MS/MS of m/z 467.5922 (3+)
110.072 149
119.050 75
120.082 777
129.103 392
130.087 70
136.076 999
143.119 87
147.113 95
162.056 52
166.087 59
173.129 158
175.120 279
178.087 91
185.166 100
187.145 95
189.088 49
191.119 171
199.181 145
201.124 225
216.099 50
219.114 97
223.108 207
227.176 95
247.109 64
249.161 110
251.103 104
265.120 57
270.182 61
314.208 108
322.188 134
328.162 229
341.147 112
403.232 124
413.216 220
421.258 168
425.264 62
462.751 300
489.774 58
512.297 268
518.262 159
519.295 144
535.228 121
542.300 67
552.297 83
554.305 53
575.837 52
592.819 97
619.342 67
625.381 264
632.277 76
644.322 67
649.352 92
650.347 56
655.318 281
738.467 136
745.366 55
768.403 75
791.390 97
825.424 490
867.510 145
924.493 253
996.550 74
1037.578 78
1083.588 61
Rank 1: YSLLVGIHDVER
Assignment confidence: 99%
Modified residues: none
Precursor mass error: +6.3 ppm
Bond coverage: 9 of 11
Source protein: Phosphatidylinositol 5-phosphate 4-kinase type-2 alpha (PIP4K2A, P48426)
Fragment annotation: 136.08 (immonium Y) | 825.42 (y7) | 462.75 (y8^2+) | 655.32 (y5) | 175.12 (y1) | 924.49 (y8) | 328.16 (y5^2+) | 201.12 (int. SL) | 413.22 (y7^2+) | 223.11 (a2) | 518.26 (y4) | 173.13 (int. SL-CO) | 110.07 (immonium H) | 199.18 (int. LL-CO) | 519.30 (y9^2+) | 403.23 (y3) | 314.21 (int. SLL) | 251.10 (b2) | 227.18 (int. LL) | 1037.58 (y9) | 768.40 (y6) | 270.18 (int. LVG) | 575.84 (y10^2+)

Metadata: The sample was taken from Homo sapiens. How were the ions fragmented? By HCD.